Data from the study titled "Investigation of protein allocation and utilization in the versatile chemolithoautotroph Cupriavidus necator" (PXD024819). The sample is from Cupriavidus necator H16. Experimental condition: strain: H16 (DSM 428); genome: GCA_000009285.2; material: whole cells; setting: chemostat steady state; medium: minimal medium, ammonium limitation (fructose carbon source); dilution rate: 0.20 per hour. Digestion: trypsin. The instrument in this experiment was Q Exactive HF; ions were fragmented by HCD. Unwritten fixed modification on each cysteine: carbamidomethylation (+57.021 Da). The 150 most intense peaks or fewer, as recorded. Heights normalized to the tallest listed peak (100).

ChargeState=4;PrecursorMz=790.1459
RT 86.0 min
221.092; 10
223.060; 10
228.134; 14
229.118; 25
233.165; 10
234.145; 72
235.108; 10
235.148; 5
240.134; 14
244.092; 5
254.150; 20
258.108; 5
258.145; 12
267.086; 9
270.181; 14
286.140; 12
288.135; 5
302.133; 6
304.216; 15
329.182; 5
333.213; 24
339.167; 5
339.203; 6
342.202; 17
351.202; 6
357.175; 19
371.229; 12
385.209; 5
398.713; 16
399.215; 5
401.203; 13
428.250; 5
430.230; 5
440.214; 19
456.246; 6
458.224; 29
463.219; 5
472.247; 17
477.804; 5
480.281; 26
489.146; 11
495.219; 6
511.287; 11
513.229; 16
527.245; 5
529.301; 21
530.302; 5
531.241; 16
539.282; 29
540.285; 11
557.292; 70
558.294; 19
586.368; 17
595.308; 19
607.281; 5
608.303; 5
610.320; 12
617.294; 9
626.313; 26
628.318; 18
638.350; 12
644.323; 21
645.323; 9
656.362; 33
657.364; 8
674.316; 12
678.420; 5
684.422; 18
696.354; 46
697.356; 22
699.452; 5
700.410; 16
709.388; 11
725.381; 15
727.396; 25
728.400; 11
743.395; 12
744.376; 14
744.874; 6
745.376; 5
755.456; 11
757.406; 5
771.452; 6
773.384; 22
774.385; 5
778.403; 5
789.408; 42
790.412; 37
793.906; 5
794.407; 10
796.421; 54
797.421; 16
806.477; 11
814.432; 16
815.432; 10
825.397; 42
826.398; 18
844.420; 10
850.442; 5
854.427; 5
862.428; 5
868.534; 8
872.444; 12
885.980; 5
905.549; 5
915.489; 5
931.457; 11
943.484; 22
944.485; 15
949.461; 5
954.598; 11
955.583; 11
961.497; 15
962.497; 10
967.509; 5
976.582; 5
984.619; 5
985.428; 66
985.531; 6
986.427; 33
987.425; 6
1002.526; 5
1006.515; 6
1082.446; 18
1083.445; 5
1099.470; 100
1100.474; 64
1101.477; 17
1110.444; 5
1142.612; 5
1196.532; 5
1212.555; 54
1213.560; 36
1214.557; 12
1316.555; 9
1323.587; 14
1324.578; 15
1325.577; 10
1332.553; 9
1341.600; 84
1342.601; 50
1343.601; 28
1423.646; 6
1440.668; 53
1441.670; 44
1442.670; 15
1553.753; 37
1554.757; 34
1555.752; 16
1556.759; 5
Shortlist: {"VTAEGVVASFIDGTTGVLVELNCETDFVSK": "99%"}
PTMs: only the fixed ones
Monoisotopic mass: 3156.5537 Da
Precursor error: +0.3 ppm
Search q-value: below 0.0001
Neutral mass: 3156.554 Da
Residues the ladder does not order: V1-E4, I11-V17, S29-K30
Peak identities: 228.13 [int(LN)]; 229.12 [int(ID)]; 234.15 [y2]; 235.11 [int(SF)]; 235.15 [y2 M+1]; 240.13 [int(VAS-H2O)]; 254.15 [b3-H2O]; 258.11 [int(AEG)]; 258.15 [int(VAS)]; 270.18 [int(VVA)]; 286.14 [int(EGV)]; 302.13 [int(TAE)]; 333.21 [y3]; 339.17 [int(ELN-H2O)]; 342.20 [int(LVE)]; 357.18 [int(ELN)]; 371.23 [int(TGVL)]; 385.21 [int(EGVV)]; 401.20 [b4]; 430.23 [a5]; 440.21 [b5-H2O]; 456.25 [int(VELN)]; 458.22 [b5]; 463.22 [int(SFID)]; 480.28 [y4]; 529.30 [a6]; 530.30 [a6 M+1]; 539.28 [b6-H2O]; 540.29 [b6-H2O M+1]; 557.29 [b6]; 558.29 [b6 M+1]; 595.31 [y5]; 638.35 [b7-H2O]; 656.36 [b7]; 657.36 [b7 M+1]; 696.35 [y6]; 697.36 [y6 M+1]; 709.39 [b8-H2O]; 727.40 [b8]; 728.40 [b8 M+1]; 796.42 [b9-H2O]; 797.42 [b9-H2O M+1]; 814.43 [b9]; 815.43 [b9 M+1]; 825.40 [y7]; 826.40 [y7 M+1]; 943.48 [b10-H2O]; 944.49 [b10-H2O M+1]; 961.50 [b10]; 962.50 [b10 M+1]; 985.43 [y8]; 986.43 [y8 M+1]; 987.43 [y8 M+2]; 1082.45 [y9-NH3]; 1083.45 [y9-NH3 M+1]; 1099.47 [y9]; 1100.47 [y9 M+1]; 1101.48 [y9 M+2]; 1212.56 [y10]; 1213.56 [y10 M+1]; 1214.56 [y10 M+2]; 1323.59 [y11-H2O]; 1324.58 [y11-NH3]; 1325.58 [y11-NH3 M+1]; 1341.60 [y11]; 1342.60 [y11 M+1]; 1343.60 [y11 M+2]; 1423.65 [y12-NH3]; 1440.67 [y12]; 1441.67 [y12 M+1]; 1442.67 [y12 M+2]; 1553.75 [y13]; 1554.76 [y13 M+1]; 1555.75 [y13 M+2]; 1556.76 [y13 M+3]